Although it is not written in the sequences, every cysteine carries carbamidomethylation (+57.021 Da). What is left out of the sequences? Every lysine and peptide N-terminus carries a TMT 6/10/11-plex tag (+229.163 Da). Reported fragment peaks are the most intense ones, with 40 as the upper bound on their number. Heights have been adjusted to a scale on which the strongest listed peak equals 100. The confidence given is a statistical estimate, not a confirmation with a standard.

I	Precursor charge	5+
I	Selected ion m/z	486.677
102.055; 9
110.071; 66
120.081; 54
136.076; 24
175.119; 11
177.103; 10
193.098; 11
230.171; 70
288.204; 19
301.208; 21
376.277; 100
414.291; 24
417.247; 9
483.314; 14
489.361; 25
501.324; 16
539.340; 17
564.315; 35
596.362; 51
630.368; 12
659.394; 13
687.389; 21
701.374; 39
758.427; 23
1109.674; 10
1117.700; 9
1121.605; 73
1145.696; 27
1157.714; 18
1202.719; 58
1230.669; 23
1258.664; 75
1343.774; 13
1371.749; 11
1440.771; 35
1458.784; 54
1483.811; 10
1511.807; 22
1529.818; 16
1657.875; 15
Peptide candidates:
* GKCTTDHISAAGPWLK, 99%
Formula: C100[13C]12H180N25[15N]3O29S
Calculated mass: 2428.3505 Da
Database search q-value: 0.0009
Taxon: Homo sapiens
Measured neutral mass: 2428.349 Da
Peak annotations: y1 (376.277), y2 (489.361), b6 (1121.605), b7 (1258.664), b8 (1371.749), b9 (1458.784), b10 (1529.818), b12 (1657.875), b9-H2O (1440.771), b10-H2O (1511.807), a7 (1230.669), immonium H (110.071), cleaved tag (230.171)

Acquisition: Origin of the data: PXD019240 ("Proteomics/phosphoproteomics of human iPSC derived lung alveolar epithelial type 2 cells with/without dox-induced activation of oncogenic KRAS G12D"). The origin of the sample is Homo sapiens. Proteolysis was carried out with trypsin. Spectrometer: Q Exactive HF-X. Fragment peaks have been charge-reduced to 1+ wherever their charge could be determined.